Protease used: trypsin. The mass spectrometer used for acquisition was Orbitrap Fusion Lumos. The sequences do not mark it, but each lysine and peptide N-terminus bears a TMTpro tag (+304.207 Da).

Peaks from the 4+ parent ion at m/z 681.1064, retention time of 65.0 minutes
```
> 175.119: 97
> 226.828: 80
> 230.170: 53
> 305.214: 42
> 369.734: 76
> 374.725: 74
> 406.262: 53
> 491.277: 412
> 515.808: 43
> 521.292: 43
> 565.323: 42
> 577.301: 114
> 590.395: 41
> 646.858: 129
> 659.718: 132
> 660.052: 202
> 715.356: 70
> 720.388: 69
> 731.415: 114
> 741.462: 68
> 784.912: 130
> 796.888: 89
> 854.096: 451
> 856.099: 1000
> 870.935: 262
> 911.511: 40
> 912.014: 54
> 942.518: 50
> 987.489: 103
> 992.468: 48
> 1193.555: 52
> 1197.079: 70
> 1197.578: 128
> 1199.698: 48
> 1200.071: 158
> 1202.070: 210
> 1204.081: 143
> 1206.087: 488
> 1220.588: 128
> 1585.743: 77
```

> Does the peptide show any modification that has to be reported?
None.

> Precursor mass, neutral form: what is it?
2720.396 Da, which is the difference m/z − 1.00728 multiplied by 4.

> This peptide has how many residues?
It has 17 residues.

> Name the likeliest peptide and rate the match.
TWRPNVAYFEGDNEMKR
Match confidence: high, 99%

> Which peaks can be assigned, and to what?
y(1) 175.119 | tag ion 305.214 | y(3)^2 369.734 | b(3)^2 374.725 | b(1) 406.262 | y(5)^2 491.277 | b(6)-17^2 521.292 | b(7)^2 565.323 | y(7)^2 577.301 | y(2)-17 590.395 | b(8)^2 646.858 | y(9)^2 715.356 | b(9)^2 720.388 | b(3)-17 731.415 | b(10)^2 784.912 | y(10)^2 796.888 | b(12)^2 870.935 | b(5)-17 942.518 | y(14)^2 987.489

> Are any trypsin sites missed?
1: after K16.

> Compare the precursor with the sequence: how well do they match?
theoretical_mz=681.1070; error=-0.9 ppm.

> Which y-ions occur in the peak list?
y1, y3, y5, y7, y9, y10 and y14.

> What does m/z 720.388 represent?
The signal at m/z 720.388 corresponds to b(9)^2, namely the first 9 residues (TWRPNVAYF), charge 2+.